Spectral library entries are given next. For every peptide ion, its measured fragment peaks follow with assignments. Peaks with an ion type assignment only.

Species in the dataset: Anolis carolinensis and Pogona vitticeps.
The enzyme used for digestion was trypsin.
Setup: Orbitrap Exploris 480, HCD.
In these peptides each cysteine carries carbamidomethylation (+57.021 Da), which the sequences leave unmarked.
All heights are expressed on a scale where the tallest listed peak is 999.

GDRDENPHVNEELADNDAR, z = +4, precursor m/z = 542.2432
110.072	35	imm H
158.094	26	y1-NH3
159.077	33	int AD-CO
175.119	66	y1
187.072	39	int AD
229.132	32	y2-NH3
230.078	28	int DN
235.119	30	int PH
246.157	486	y2
331.150	22	y6^2
355.126	38	int NEE-H2O
361.184	75	y3
373.139	48	int NEE
392.666	54	b7^2
444.187	47	b4
458.198	34	y4-NH3
461.196	391	b8^2
475.228	267	y4
510.730	222	b9^2
567.751	368	b10^2
573.227	114	b5
590.256	567	y5
623.764	39	b11-NH3^2
632.273	751	b11^2
643.281	51	y6-H2O
644.271	47	y6-NH3
661.292	537	y6
687.270	210	b6
687.792	48	b12-H2O^2
696.794	999	b12^2
744.827	43	b13-NH3^2
753.336	114	b13^2
774.376	95	y7
921.389	110	b8
1020.451	74	b9
Probability: 99%